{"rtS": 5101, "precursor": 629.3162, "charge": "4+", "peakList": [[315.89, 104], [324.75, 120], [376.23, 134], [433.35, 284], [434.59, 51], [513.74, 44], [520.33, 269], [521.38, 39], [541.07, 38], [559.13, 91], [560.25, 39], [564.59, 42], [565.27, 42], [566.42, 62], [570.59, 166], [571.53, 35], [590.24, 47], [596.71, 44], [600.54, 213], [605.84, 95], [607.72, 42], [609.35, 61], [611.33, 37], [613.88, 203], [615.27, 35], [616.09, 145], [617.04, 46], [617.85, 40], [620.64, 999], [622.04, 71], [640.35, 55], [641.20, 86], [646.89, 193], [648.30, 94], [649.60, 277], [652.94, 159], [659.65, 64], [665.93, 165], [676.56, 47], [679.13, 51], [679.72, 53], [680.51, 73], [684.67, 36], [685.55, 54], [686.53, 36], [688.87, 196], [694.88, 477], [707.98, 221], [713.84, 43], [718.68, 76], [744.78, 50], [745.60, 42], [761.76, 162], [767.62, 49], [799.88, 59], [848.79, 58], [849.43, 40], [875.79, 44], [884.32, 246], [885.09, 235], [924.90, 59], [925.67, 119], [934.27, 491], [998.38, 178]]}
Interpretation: VDENTPMEETASALAHAVQSGK(tmt) [99%]
Precursor mass error: +3.4 ppm; Matched intensity: 44%; Bond coverage: 9 of 21; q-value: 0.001; Protein: L-glyceraldehyde 3-phosphate reductase (gpr, Q8X529); Location: 140-161
Annotation:
ion	m/z
y4 2+	324.75
y1	376.23
y2	433.35
y3	520.33
y3 isotope	521.38
b5	559.13
b5 isotope	560.25
y10 2+	605.84
y16 3+	620.64
y4	648.30
y11 2+	649.60
b12 2+ or y17 3+	652.94
b17 2+	884.32
b18 2+	934.27
b19 2+	998.38

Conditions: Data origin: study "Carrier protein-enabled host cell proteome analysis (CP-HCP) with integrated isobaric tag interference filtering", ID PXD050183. This one is from Escherichia coli. Sample conditions: strain: DH5-alpha; material: cell lysate digest; medium: LB broth. Digested with trypsin. Acquisition: CID on Orbitrap Fusion. Expect fragment mass errors of up to 0.5 m/z.